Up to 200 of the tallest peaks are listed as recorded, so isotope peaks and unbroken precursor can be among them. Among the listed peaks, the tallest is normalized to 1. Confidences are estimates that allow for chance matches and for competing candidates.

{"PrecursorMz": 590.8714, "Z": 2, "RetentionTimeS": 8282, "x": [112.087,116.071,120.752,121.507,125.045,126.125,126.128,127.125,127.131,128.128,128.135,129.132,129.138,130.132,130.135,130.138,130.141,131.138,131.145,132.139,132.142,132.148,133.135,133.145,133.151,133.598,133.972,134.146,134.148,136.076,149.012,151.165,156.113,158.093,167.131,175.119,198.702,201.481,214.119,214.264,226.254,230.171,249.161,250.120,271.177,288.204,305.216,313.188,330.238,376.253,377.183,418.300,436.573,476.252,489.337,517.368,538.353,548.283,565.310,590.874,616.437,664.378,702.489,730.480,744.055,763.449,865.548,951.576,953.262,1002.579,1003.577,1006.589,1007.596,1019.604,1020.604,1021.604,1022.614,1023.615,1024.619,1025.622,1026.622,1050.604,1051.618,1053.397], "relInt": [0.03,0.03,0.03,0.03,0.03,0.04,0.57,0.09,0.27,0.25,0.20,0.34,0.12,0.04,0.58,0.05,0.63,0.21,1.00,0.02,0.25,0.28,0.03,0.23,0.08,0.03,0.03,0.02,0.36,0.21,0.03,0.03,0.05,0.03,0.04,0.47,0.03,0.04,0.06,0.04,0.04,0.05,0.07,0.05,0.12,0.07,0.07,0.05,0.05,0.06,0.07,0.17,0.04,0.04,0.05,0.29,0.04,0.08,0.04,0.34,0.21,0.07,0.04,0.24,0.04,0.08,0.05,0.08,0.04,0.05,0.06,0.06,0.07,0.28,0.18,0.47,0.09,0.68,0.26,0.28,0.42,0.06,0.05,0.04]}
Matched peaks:
112.087: imm R-NH3
126.125: tag reporter
126.128: tag reporter
127.125: tag reporter
127.131: tag reporter
128.128: tag reporter
128.135: tag reporter
129.132: tag reporter
129.138: tag reporter
130.132: tag reporter
130.135: tag reporter
130.138: tag reporter
130.141: tag reporter
131.138: tag reporter
131.145: tag reporter
132.139: tag reporter
132.142: tag reporter
132.148: tag reporter
133.145: tag reporter
133.151: tag reporter
134.146: tag reporter
134.148: tag reporter
136.076: imm Y
158.093: y1-NH3
175.119: y1
271.177: y2-NH3
288.204: y2
305.216: intact tag
313.188: internal VVN
377.183: internal VNY
418.300: b1
476.252: internal VVNY
517.368: b2
548.283: y4-NH3
565.310: y4
590.874: parent(2+)
616.437: b3
664.378: y5
702.489: a4
730.480: b4
763.449: y6
Assignment: [+304.2071]-LVVNYLR - 0.99
Modified residues: a TMTpro tag on the N-terminus | Matched intensity: 66% | Source protein: Protein cordon-bleu (Cobl, Q5NBX1) | Protein positions: 157-163 | Protein's organism: Mus musculus | Precursor neutral mass: 1179.728 Da | Stretches of unproven order: none

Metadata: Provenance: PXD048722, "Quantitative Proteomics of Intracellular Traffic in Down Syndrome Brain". Sampled organism(s): Mus musculus. The study asks whether chronic fluoxetine treatment in young adulthood changes the synaptic proteome of the cerebral cortex in the Ts65Dn Down syndrome mouse model compared with euploid littermates. Male trisomic and euploid mice received fluoxetine or water from 28 to 88 days of age (4 per group), and synaptic fractions were compared by multiplexed quantitative proteomics. Experimental condition: strain: Ts65Dn x B6C3F1 offspring; material: cerebral cortex synaptic fraction; extract: Triton-insoluble synaptic fraction. Digestion protease: trypsin. Data were collected on Orbitrap Fusion.